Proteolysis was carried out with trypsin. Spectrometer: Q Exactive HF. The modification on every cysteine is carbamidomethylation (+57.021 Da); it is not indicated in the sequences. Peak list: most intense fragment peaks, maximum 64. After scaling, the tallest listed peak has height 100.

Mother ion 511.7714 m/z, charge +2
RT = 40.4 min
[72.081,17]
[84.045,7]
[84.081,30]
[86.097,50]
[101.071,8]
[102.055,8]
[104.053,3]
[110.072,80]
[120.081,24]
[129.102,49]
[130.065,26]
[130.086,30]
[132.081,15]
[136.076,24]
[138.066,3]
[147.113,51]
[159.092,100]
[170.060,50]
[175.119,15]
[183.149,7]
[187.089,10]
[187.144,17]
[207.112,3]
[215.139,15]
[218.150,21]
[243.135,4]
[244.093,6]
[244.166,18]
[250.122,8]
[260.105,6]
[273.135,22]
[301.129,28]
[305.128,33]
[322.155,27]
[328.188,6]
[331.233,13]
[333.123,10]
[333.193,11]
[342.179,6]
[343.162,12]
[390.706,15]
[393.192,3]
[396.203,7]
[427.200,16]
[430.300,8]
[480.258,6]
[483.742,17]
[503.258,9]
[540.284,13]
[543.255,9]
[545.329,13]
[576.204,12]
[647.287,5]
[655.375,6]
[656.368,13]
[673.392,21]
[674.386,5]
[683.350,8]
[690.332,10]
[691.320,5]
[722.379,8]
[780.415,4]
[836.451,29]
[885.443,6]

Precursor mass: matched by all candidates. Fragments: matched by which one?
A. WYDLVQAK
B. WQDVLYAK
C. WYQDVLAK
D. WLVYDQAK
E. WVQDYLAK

C, sequence WYQDVLAK. The b and y ions that match come to 4 for A, 3 for B, 7 for C, 3 for D and 4 for E.

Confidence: firm
Interpreted peaks: y1 at 147.113 | y2 at 218.150 | y3 at 331.233 | y4 at 430.300 | y5 at 545.329 | y6 at 673.392 | y7 at 836.451 | y1-H2O at 129.102 | y1-NH3 at 130.086 | y6-H2O at 655.375 | y6-NH3 at 656.368 | b4-NH3 at 576.204 | a2 at 322.155 | parent-NH3 2+ at 503.258 | int. QD at 244.093 | int. DVL at 328.188 | int. QDV at 343.162 | imm V at 72.081 | imm Q-NH3 at 84.045 | imm K-NH3 at 84.081 | imm L/I at 86.097 | imm Q at 101.071 | imm Y at 136.076 | imm W at 159.092